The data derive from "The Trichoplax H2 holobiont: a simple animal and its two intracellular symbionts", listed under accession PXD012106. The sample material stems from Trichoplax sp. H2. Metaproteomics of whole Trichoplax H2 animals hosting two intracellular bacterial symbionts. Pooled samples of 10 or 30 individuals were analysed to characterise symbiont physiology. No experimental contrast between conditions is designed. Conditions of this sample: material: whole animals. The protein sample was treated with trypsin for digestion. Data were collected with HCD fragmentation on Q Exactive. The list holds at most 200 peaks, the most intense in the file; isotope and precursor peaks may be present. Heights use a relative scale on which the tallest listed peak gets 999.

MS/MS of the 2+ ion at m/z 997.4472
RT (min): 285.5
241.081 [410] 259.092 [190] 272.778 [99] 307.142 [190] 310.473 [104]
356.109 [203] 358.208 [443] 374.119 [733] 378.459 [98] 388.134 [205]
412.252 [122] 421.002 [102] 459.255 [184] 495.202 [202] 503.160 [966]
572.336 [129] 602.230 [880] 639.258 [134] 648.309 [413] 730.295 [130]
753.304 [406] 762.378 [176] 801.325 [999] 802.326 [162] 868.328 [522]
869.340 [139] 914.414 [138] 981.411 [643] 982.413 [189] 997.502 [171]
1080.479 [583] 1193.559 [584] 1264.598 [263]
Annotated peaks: 307.142 -> y2 +C(+57.02)K, 495.202 -> y4 +GM, 639.258 -> y6 +GS, 753.304 -> y7 +N, 868.328 -> y8 +D, 981.411 -> y9 +I, 1080.479 -> y10 +V, 1193.559 -> y11 +L, 1264.598 -> y12 +A, 259.092 -> b2 +(+42.01)-SE, 388.134 -> b3 +E, 503.160 -> b4 +D, 602.230 -> b5 +V, 730.295 -> b6 +Q, 801.325 -> b7 +A, 914.414 -> b8 +L, 241.081 -> b2-H2O, 356.109 -> int EED-H2O, 374.119 -> int EED, 412.252 -> int VQAL, 802.326 -> b7 iso1, 982.413 -> y9 iso1
Best hit: (+42.01)-SEEDVQALVIDNGSGMC(+57.02)K
ID confidence: confident
Runners-up: n/a
Modifications: acetylation on the N-terminus and carbamidomethylation on C17
Molecular formula: C80H132N22O33S2
Monoisotopic mass: 1992.8769 Da
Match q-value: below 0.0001
Protein: Actin (actin, Q7YTV5)
Neutral mass: 1992.880 Da
Order taken from the database: S1-E2, G13-S14, G15-M16, C17-K18